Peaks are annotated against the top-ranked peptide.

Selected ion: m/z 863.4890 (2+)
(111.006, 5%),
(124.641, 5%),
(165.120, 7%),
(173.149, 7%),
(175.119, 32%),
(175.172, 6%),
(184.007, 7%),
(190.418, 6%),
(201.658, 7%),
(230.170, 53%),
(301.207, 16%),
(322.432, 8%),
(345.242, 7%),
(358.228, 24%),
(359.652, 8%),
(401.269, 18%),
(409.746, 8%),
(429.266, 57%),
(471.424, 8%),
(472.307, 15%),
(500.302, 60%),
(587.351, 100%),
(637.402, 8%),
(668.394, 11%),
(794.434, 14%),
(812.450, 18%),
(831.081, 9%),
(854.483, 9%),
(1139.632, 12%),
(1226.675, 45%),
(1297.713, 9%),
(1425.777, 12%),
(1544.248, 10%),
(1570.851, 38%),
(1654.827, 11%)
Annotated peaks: y1 +R at 175.119; y5 at 587.351; y12 at 1226.675; y13 +A at 1297.713; y15 +GA at 1425.777; b1 +(tmt)-A at 301.207; b2 +G at 358.228; b3 +A at 429.266; b4 +A at 500.302; b6 +PA at 668.394; b8 +GS at 812.450; b11 +LVD at 1139.632; b8-H2O at 794.434; a3 at 401.269; a4 at 472.307; precursor-H2O^2 at 854.483; whole tag at 230.170
Sequence: (tmt)-AGAAPAGSLVDGELLR
Confidence: 0.99
Mods: a TMT 6/10/11-plex tag on the N-terminus
Molecular formula: C72[13C]4H129N20[15N]O24
Theoretical neutral mass: 1724.9624 Da
Error: +0.6 ppm
Explained intensity: 75%
Bond coverage: 8 of 15
From protein: GRIP1 associated protein 1 (GRIPAP1, A0A8P0SK30)
Protein positions: 115-130
Species: Canis lupus
Precursor neutral mass: 1724.963 Da
Order not fixed by the main ion series: P5-A6, G7-S8, L9-D11, G12-L15

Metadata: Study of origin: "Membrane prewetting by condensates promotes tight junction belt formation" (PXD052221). Sample source (organism): Canis lupus familiaris. The sample: strain: MDCK-II. The proteins were cleaved with trypsin. Note that the instrument was Orbitrap Fusion Lumos.